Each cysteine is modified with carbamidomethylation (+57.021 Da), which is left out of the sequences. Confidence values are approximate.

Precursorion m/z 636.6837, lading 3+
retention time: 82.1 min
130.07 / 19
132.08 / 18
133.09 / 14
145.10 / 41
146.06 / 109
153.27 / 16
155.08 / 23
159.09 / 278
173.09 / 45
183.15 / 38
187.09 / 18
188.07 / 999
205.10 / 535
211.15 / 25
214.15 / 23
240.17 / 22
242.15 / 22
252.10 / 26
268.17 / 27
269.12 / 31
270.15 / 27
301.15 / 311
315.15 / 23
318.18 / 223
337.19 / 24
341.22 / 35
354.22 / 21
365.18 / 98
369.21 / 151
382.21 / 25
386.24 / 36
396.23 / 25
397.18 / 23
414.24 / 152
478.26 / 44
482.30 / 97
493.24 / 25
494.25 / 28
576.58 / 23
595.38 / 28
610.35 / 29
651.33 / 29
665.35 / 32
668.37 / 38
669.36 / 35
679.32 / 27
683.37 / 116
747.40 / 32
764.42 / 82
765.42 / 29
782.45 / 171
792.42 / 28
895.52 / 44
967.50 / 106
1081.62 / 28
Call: TAQLPTAVLWQNGPLLW
Certainty: 99%
Modifications: none
Molecular formula: C91H138N22O23
Monoisotopic mass: 1907.0305 Da
Error: -0.7 ppm
Explained intensity: 58%
Backbone bonds with an ion: 9 of 16
Cleavage: one end was not made by the enzyme
Annotation: 205.10 [y1]; 301.15 [b3]; 159.09 [imm. W]; 318.18 [y2]; 782.45 [b8]; 414.24 [b4]; 369.21 [internal PTAV]; 683.37 [b7]; 482.30 [internal PTAVL]; 764.42 [b8-18]; 173.09 [b2]; 895.52 [b9]; 145.10 [a2]; 183.15 [internal LP-28]; 386.24 [a4]; 665.35 [b7-18]; 269.12 [internal NGP]; 765.42 [b8-17]; 1081.62 [b10]; 268.17 [internal GPL]; 270.15 [internal PTA]; 396.23 [b4-18]; 211.15 [internal LP]; 155.08 [b2-18]; 397.18 [internal QNGP]; 214.15 [internal QL-28]; 315.15 [internal WQ]; 242.15 [internal QL]; 187.09 [y1-18]

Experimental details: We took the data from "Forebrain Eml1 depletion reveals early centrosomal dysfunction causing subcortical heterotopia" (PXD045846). Source species: Mus musculus. Experimental condition: strain: Neuro2A; material: cells; genotype: BioID-EML1 wild type; treatment: biotin; dose: 0.05 mM; extract: streptavidin pull-down of biotinylated proteins. Digestion enzyme: trypsin. Instrument: Q Exactive; fragmentation: HCD.